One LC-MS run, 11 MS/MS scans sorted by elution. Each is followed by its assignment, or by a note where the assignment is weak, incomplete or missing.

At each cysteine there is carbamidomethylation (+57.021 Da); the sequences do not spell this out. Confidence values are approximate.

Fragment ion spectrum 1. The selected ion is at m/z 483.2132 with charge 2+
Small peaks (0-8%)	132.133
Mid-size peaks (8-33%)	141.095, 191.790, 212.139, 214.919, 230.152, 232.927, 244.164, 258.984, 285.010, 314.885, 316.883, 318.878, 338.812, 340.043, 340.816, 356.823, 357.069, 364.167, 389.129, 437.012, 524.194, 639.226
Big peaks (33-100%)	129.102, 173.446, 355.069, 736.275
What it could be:
#1 TKPDCCGK [99%]
Modifications: only the fixed ones
Calculated mass: 964.4106 Da
Fragment ions:
| m/z | ion |
|---|---|
| 364.167 | y3+ |
| 524.194 | y4+ |
| 639.226 | y5+ |
| 736.275 | y6+ |
| 230.152 | b2+ |
| 129.102 | y1-H2O+ |
| 212.139 | b2-H2O+ |

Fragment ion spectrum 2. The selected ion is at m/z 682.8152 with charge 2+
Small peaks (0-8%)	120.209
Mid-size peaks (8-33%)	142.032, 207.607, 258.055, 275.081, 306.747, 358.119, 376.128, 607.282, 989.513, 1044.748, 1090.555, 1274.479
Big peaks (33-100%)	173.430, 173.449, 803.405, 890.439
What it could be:
#1 CNTVSPVSGNSSR [90%]
Modifications: only the fixed ones
Calculated mass: 1363.6150 Da
Fragment ions:
| m/z | ion |
|---|---|
| 607.282 | y6+ |
| 803.405 | y8+ |
| 890.439 | y9+ |
| 989.513 | y10+ |
| 1090.555 | y11+ |
| 275.081 | b2+ |
| 376.128 | b3+ |
| 258.055 | b2-NH3+ |
| 358.119 | b3-H2O+ |

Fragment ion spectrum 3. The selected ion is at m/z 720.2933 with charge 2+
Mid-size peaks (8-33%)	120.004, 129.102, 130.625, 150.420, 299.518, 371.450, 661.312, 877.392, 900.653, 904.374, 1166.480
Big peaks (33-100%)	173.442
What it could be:
#1 GSESSDTDDEELR [90%]
Modifications: none
Calculated mass: 1438.5696 Da
Fragment ions:
| m/z | ion |
|---|---|
| 661.312 | y5+ |
| 877.392 | y7+ |
| 1166.480 | y10+ |

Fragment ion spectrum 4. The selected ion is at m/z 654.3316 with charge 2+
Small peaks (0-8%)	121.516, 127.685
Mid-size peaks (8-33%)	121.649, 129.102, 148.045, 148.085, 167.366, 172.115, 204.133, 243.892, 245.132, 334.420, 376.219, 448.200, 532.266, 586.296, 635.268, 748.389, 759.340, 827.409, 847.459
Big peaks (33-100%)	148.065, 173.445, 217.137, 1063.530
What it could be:
#1 MISEVDKEATGK [90%]
Modifications: none
Calculated mass: 1306.6439 Da
Fragment ions:
| m/z | ion |
|---|---|
| 204.133 | y2+ |
| 376.219 | y4+ |
| 748.389 | y7+ |
| 847.459 | y8+ |
| 1063.530 | y10+ |
| 532.266 | y10++ |
| 245.132 | b2+ |
| 129.102 | y1-H2O+ |
| 217.137 | a2+ |

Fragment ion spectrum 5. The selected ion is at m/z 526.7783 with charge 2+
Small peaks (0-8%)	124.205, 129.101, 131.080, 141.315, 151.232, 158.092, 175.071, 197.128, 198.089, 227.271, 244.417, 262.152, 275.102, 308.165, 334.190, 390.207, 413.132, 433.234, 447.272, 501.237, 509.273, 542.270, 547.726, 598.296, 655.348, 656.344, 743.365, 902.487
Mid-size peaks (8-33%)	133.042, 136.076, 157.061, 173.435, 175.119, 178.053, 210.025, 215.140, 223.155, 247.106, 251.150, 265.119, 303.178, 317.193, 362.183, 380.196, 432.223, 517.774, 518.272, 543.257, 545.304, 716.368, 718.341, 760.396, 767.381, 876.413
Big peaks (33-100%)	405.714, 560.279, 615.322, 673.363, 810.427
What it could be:
#1 EIHLQDAAR [99%]
Modifications: none
Calculated mass: 1051.5411 Da
Fragment ions:
| m/z | ion |
|---|---|
| 175.119 | y1+ |
| 317.193 | y3+ |
| 432.223 | y4+ |
| 560.279 | y5+ |
| 673.363 | y6+ |
| 810.427 | y7+ |
| 405.714 | y7++ |
| 380.196 | b3+ |
| 158.092 | y1-NH3+ |
| 542.270 | y5-H2O+ |
| 543.257 | y5-NH3+ |
| 655.348 | y6-H2O+ |
| 656.344 | y6-NH3+ |
| 362.183 | b3-H2O+ |
| 215.140 | a2+ |
| 517.774 | prec-H2O++ |
| 223.155 | IH-CO internal |
| 251.150 | IH internal |

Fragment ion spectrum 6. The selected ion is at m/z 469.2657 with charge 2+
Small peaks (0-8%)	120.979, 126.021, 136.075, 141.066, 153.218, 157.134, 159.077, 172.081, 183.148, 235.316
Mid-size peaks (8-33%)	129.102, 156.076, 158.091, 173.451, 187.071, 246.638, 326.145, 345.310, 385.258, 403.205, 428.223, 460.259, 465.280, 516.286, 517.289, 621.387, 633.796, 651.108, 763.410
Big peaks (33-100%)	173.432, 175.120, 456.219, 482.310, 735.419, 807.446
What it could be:
#1 [Acetyl]-AGERPPLR [90%]
Modifications: acetylation on the N-terminus
Calculated mass: 936.5141 Da
Fragment ions:
| m/z | ion |
|---|---|
| 175.120 | y1+ |
| 385.258 | y3+ |
| 482.310 | y4+ |
| 456.219 | b4+ |
| 763.410 | b7+ |
| 158.091 | y1-NH3+ |
| 465.280 | y4-NH3+ |
| 621.387 | y5-NH3+ |
| 807.446 | y7-NH3+ |
| 735.419 | a7+ |
| 460.259 | prec-H2O++ |
| 159.077 | GE-CO internal |
| 187.071 | GE internal |

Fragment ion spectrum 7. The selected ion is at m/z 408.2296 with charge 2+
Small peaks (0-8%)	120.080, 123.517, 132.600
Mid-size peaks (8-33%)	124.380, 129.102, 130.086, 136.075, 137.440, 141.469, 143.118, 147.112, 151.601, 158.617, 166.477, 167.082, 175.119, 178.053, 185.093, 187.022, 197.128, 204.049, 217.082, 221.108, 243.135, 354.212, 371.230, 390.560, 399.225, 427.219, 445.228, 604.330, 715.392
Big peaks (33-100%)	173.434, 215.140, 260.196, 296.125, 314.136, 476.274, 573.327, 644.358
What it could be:
#1 LEPSELK [95%]
Modifications: none
Calculated mass: 814.4436 Da
Fragment ions:
| m/z | ion |
|---|---|
| 147.112 | y1+ |
| 260.196 | y2+ |
| 476.274 | y4+ |
| 573.327 | y5+ |
| 243.135 | b2+ |
| 427.219 | b4+ |
| 129.102 | y1-H2O+ |
| 130.086 | y1-NH3+ |
| 371.230 | y3-H2O+ |
| 215.140 | a2+ |
| 399.225 | prec-H2O++ |
| 296.125 | EPS-H2O internal |
| 314.136 | EPS internal |

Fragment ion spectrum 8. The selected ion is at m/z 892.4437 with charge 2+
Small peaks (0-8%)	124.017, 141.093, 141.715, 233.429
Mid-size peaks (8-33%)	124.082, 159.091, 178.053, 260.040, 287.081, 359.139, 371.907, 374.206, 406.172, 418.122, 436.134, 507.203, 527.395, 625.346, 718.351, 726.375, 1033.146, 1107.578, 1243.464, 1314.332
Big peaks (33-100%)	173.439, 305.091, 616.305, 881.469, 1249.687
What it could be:
#1 CGSMVPAQLQSTYTLK [90%]
Modifications: only the fixed ones
Calculated mass: 1782.8644 Da
Fragment ions:
| m/z | ion |
|---|---|
| 625.346 | y5+ |
| 1249.687 | y11+ |
| 305.091 | b3+ |
| 436.134 | b4+ |
| 287.081 | b3-H2O+ |
| 418.122 | b4-H2O+ |

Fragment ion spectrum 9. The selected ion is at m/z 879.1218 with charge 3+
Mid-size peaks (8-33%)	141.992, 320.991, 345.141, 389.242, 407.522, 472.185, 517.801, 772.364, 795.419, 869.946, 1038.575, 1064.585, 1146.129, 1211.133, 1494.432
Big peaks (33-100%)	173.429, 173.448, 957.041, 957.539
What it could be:
#1 SQEYSQPLLTIPEDGLNRPPPQR [60%]
#2 other [40%]
Fragment ions:
| m/z | ion |
|---|---|
| 517.801 | y9++ |
| 795.419 | y14++ |
| 957.041 | y17++ |
| 1064.585 | y19++ |
| 1146.129 | y20++ |
| 345.141 | b3+ |
| 957.539 | y17++ iso1 |

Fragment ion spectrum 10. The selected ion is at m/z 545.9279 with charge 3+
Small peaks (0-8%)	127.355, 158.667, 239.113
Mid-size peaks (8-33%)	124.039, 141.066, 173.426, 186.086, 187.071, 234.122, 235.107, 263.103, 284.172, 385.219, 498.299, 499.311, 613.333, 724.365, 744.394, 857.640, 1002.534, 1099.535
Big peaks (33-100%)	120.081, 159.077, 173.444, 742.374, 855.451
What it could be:
#1 GEFDANFIEDLTHK [99%]
Modifications: none
Calculated mass: 1634.7577 Da
Fragment ions:
| m/z | ion |
|---|---|
| 284.172 | y2+ |
| 385.219 | y3+ |
| 498.299 | y4+ |
| 613.333 | y5+ |
| 742.374 | y6+ |
| 855.451 | y7+ |
| 1002.534 | y8+ |
| 187.071 | b2+ |
| 724.365 | y6-H2O+ |
| 1099.535 | y9-NH3+ |
| 159.077 | a2+ |
| 186.086 | AN internal |
| 235.107 | FD-CO internal |
| 239.113 | TH internal |
| 263.103 | FD internal |
| 120.081 | imm(F) |

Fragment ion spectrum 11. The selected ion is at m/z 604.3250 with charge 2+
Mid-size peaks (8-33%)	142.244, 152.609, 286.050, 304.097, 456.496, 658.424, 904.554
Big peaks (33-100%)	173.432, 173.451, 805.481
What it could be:
#1 DGMVFLADVLK [90%]
Modifications: none
Calculated mass: 1206.6318 Da
Fragment ions:
| m/z | ion |
|---|---|
| 658.424 | y6+ |
| 805.481 | y7+ |
| 904.554 | y8+ |
| 304.097 | b3+ |

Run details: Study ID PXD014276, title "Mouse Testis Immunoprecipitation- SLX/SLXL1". The sample comes from Mus musculus. Sample conditions: material: testis lysate; treatment: SLX/SLXL1 antibody immunoprecipitation. Proteolysis: trypsin. MS2 fragmentation method: HCD.